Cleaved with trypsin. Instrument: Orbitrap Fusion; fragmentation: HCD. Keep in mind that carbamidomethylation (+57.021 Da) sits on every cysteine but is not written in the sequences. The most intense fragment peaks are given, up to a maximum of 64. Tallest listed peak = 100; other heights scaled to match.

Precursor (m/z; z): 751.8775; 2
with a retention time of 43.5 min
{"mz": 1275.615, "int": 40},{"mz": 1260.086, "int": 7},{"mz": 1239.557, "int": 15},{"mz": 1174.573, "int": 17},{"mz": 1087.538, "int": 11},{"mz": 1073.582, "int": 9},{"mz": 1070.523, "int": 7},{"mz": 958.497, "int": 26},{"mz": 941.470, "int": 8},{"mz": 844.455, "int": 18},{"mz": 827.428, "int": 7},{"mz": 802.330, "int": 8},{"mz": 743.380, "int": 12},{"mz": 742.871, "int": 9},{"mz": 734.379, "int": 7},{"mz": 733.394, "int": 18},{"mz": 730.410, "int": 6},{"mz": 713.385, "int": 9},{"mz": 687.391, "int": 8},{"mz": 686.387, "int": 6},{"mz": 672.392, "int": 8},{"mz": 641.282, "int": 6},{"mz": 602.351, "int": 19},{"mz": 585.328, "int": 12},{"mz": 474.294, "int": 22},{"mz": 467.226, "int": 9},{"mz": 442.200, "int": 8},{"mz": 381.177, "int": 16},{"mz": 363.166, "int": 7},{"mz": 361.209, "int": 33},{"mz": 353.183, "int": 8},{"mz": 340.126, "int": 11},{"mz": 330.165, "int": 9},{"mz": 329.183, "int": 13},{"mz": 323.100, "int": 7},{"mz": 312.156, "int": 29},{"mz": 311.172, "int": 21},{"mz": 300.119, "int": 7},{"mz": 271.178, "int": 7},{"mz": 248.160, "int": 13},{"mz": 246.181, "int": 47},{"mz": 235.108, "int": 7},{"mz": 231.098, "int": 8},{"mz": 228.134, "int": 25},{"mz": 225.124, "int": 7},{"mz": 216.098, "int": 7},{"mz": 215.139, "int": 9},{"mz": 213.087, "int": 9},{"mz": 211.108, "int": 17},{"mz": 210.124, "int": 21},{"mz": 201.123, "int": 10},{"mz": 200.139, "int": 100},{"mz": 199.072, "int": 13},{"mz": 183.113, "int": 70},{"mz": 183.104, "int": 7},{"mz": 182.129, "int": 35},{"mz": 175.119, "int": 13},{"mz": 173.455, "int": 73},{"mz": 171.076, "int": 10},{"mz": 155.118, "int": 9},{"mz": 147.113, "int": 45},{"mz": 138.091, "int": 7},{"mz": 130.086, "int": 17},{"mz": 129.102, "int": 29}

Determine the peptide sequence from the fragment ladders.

With a charge of 2+, the precursor at m/z 751.8775 amounts to 1501.740 Da as a neutral molecule.

y series, read from the C-terminus, starting from water plus a proton (19.018):
y1 147.113: +128.095 = K
y2 246.181: +99.068 = V
y3 361.209: +115.028 = D
y4 474.294: +113.085 = L/I
y5 602.351: +128.057 = Q
y6 730.410: +128.059 = Q
y7 844.455: +114.045 = N
y8 958.497: +114.042 = N
y9 1087.538: +129.041 = E
y10 1174.573: +87.035 = S
y11 1275.615: +101.042 = T
Gap between the last y ion and the whole peptide (MH+): 227.13 = possibly A + R, or L/I + N, or Q + V (order not shown)

From the N-terminus, the b series, with one proton (1.007) as its origin:
b2 228.134: +227.127 = possibly A + R, or L/I + N, or Q + V (order not shown)
b3 329.183: +101.049 = T

Together the steps give (227.127 Da)TSENNQQLDVK, with each open stretch written as its mass. Mass does not tell L from I, so L stands for either.

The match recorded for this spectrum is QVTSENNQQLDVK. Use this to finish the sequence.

227.127 Da is QV, whose residues add up to 227.127.
Peptide mass: 1501.737 Da (calculated).

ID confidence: secure
Fragment assignments:
* 129.102 = y(1)-H2O
* 130.086 = y(1)-NH3
* 147.113 = y(1)
* 183.113 = int VT-H2O
* 200.139 = a(2)
* 201.123 = int VT
* 210.124 = b(2)-H2O
* 211.108 = b(2)-NH3
* 228.134 = b(2)
* 246.181 = y(2)
* 311.172 = b(3)-H2O
* 312.156 = b(3)-NH3
* 329.183 = b(3)
* 361.209 = y(3)
* 474.294 = y(4)
* 585.328 = y(5)-NH3
* 602.351 = y(5)
* 713.385 = y(6)-NH3
* 730.410 = y(6)
* 742.871 = prec-H2O++
* 827.428 = y(7)-NH3
* 844.455 = y(7)
* 941.470 = y(8)-NH3
* 958.497 = y(8)
* 1087.538 = y(9)
* 1174.573 = y(10)
* 1239.557 = b(11)-H2O
* 1275.615 = y(11)